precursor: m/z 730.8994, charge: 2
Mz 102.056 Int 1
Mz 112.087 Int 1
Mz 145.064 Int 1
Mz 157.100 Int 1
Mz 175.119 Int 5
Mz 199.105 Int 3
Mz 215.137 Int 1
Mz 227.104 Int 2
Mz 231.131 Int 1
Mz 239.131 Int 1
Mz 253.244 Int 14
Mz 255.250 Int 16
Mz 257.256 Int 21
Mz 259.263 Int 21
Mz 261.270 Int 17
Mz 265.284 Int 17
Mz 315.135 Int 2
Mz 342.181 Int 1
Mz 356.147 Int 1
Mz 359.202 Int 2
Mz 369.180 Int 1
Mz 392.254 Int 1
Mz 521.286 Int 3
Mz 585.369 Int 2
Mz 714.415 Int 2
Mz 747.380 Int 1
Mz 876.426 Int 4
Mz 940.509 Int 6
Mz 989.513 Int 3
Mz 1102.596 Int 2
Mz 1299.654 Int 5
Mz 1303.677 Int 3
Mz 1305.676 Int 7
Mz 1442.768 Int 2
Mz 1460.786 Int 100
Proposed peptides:
1. (+304.21)-SEPEEIIPSR (0.90)
Mass error: -0.0 ppm
Bond coverage: 7 of 9
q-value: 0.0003
Measured neutral mass: 1459.784 Da
Termini: one end was not made by the enzyme
Residues whose order the peaks leave open: P3-E4, P8-S9
Assignments:
102.056	Imm-E
112.087	Imm-R-NH3
175.119	y1
342.181	y3-NH3
359.202	y3
392.254	b1
521.286	b2
585.369	y5
714.415	y6
747.380	b4
876.426	b5
940.509	y8
989.513	b6
1102.596	b7
1460.786	precursor

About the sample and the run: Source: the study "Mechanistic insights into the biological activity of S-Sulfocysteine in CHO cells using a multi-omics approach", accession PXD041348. The biological material was derived from Cricetulus griseus. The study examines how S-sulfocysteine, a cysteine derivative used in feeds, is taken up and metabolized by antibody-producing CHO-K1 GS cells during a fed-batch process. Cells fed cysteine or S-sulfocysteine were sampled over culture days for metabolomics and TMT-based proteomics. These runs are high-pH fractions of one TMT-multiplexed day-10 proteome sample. Sample conditions: run type: fraction series; strain: CHO-K1 GS; material: cells; extract: tryptic peptides, high pH reversed-phase fraction; fraction: fraction 1. For digestion, trypsin was used. MS instrument: timsTOF Pro.